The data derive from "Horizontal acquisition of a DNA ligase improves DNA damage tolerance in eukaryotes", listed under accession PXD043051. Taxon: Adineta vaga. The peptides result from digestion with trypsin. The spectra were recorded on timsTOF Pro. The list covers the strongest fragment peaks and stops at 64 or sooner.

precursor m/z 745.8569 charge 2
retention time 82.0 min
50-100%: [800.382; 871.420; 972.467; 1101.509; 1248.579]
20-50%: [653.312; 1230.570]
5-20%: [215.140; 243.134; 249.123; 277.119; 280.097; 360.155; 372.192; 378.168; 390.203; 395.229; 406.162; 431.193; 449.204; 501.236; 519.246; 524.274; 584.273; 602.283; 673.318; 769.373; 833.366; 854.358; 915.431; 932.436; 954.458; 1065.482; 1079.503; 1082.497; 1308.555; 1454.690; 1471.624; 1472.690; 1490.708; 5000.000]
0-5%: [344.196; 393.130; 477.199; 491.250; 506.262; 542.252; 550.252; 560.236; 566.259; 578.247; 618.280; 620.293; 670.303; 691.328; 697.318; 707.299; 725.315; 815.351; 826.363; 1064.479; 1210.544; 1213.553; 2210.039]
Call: ELFETAFEEFTK 99%
Modifications: none; Chemical formula: C70H99N13O23; Calculated mass: 1489.6977 Da; Error: +1.1 ppm; Explained intensity: 76%; Cleavages seen: 8 of 11; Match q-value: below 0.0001
Ions assigned: a2 215.140, b2 243.134, internal FT 249.123, internal FE 277.119, internal FET-18 360.155, b3-18 372.192, internal FET 378.168, b3 390.203, y3 395.229, internal FEE 406.162, internal FETA 449.204, internal AFEE 477.199, a4 491.250, b4-18 501.236, y4-18 506.262, b4 519.246, y4 524.274, y9-18^2+ 542.252, b5-18 602.283, b5 620.293, y5 653.312, b6-18 673.318, b6 691.328, y6 800.382, y7 871.420, y8-18 954.458, y8 972.467, y9 1101.509, y10-18 1230.570, y10 1248.579, parent 1490.708